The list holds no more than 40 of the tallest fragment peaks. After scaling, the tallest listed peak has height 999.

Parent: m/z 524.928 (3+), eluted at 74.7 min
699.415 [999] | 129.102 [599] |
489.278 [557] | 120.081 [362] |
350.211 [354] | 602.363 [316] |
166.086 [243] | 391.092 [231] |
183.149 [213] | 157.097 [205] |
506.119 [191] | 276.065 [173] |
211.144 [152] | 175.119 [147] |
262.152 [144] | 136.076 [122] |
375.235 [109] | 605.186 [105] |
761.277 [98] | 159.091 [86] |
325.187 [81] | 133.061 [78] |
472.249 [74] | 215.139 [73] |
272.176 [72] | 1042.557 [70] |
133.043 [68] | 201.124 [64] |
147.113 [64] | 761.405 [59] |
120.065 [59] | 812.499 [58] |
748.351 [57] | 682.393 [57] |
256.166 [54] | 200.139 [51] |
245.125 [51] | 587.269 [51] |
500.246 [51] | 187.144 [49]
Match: GVVDC[Carbamidomethyl]DDLPLNISR (99%)
Mods: carbamidomethylation on C5 | Formula: C65H109N19O24S | Calculated mass: 1571.7614 Da | Explained intensity: 76% | Backbone bonds with an ion: 10 of 13 | Observed mass: 1571.762 Da | Stretches of unproven order: G1-V2, D4-C5
Labelled peaks:
129.102: a2
133.043: imm(C(cam))
157.097: b2
175.119: y1
183.149: LP-CO internal
201.124: IS internal
211.144: LP internal
245.125: y2-NH3
256.166: b3
262.152: y2
276.065: DC[Carbamidomethyl] internal
325.187: PLN internal
350.211: y6^2
375.235: y3
391.092: DC[Carbamidomethyl]D internal
472.249: y4-NH3
489.278: y4
506.119: DC[Carbamidomethyl]DD internal
602.363: y5
682.393: y6-NH3
699.415: y6
761.277: b7
812.499: y7
1042.557: y9

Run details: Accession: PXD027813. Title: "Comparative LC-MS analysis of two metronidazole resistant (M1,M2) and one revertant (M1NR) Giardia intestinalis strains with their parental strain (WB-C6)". The sample is from Giardia lamblia ATCC 50803. Sample details: material: trophozoite cells; medium: TYI-S-33; strain: WB-C6; genotype: parental, metronidazole sensitive. Enzymatic digestion was performed using trypsin. Instrument: Q Exactive Plus, HCD.